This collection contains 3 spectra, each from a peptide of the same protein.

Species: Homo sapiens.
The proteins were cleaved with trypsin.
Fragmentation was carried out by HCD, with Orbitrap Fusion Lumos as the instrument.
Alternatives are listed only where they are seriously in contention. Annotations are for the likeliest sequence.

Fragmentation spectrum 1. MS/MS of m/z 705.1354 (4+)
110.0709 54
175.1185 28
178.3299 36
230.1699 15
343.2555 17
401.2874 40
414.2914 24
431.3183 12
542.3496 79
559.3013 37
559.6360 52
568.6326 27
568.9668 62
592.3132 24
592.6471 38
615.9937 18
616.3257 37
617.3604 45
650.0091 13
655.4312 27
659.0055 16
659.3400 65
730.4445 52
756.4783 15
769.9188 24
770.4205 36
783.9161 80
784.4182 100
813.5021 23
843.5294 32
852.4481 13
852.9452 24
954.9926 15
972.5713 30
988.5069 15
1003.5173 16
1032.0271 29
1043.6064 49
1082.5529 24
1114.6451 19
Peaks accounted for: 175.1185 -> y1+, 401.2874 -> y3+, 617.3604 -> y5+, 730.4445 -> y6+, 843.5294 -> y7+, 972.5713 -> y8+, 1043.6064 -> y9+, 1114.6451 -> y10+, 343.2555 -> b1+, 414.2914 -> b2+, 542.3496 -> b3+, 655.4312 -> b4+, 756.4783 -> b5+, 813.5021 -> b6+, 783.9161 -> b12++, 852.4481 -> b13++, 568.6326 -> b13+++, 592.3132 -> b14+++, 615.9937 -> b15+++, 659.0055 -> b16+++, 110.0709 -> imm. H, 230.1699 -> tag ion, 592.6471 -> b14+++ isotope, 616.3257 -> b15+++ isotope, 784.4182 -> b12++ isotope, 852.9452 -> b13++ isotope
Peptide candidates:
  [TMT6plex]-IAQITGPPDRC[Carbamidomethyl]QHAAEIITDLLR, probability 0.99

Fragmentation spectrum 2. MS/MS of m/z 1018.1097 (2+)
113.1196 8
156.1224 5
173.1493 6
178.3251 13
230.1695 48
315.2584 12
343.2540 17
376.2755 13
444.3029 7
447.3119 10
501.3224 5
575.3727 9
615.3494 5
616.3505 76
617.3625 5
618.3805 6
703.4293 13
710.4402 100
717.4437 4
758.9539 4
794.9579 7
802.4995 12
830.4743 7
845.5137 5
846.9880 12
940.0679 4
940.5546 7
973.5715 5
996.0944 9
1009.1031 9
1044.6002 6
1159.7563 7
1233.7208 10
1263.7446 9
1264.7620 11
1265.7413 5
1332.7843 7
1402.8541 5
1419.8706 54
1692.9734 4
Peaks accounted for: 376.2755 -> y1+, 447.3119 -> y2+, 575.3727 -> y3+, 703.4293 -> y4+, 802.4995 -> y5+, 1159.7563 -> y6+, 1419.8706 -> y8+, 710.4402 -> y8++, 1692.9734 -> y11+, 846.9880 -> y11++, 343.2540 -> b1+, 444.3029 -> b2+, 501.3224 -> b3+, 616.3505 -> b4+, 1233.7208 -> b7+, 617.3625 -> b7++, 1332.7843 -> b8+, 794.9579 -> b10++, 830.4743 -> b11++, 1402.8541 -> y8-NH3+, 758.9539 -> y9-H2O++, 315.2584 -> a1+, 1009.1031 -> prec-H2O++, 618.3805 -> int(PYK[TMT6plex]), 973.5715 -> int(PYK[TMT6plex]VQQ), 230.1695 -> tag ion
Peptide candidates:
  [TMT6plex]-ITGDPYK[TMT6plex]VQQAK[TMT6plex], probability 0.99

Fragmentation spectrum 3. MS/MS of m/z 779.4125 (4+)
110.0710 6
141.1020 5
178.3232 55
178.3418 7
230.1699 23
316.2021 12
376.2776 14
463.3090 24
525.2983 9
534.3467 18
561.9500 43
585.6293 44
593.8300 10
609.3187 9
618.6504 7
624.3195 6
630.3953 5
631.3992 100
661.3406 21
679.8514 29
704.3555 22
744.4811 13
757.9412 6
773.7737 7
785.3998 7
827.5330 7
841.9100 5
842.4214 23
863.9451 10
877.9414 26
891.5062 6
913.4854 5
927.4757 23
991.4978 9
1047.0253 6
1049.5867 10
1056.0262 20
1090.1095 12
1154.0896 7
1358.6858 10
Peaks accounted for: 376.2776 -> y1+, 463.3090 -> y2+, 534.3467 -> y3+, 631.3992 -> y4+, 316.2021 -> y4++, 744.4811 -> y5+, 1049.5867 -> b8+, 525.2983 -> b8++, 593.8300 -> b9++, 1358.6858 -> b11+, 679.8514 -> b11++, 785.3998 -> b14++, 842.4214 -> b15++, 561.9500 -> b15+++, 877.9414 -> b16++, 585.6293 -> b16+++, 927.4757 -> b17++, 618.6504 -> b17+++, 991.4978 -> b18++, 661.3406 -> b18+++, 1056.0262 -> b19++, 704.3555 -> b19+++, 1047.0253 -> b19-H2O++, 110.0710 -> imm. H, 230.1699 -> tag ion
Peptide candidates:
  [TMT6plex]-GRPAPGFHHGDGPGNAVQEIM[Oxidation]IPASK[TMT6plex], probability 0.99

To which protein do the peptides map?
Far upstream element-binding protein 1 (FUBP1, Q96AE4).

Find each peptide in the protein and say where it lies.
GRPAPGFHHGDGPGNAVQEIMIPASK (171-196), ITGDPYKVQQAK (237-248), IAQITGPPDRCQHAAEIITDLLR (322-344).

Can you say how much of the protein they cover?
61/644 residues (9%).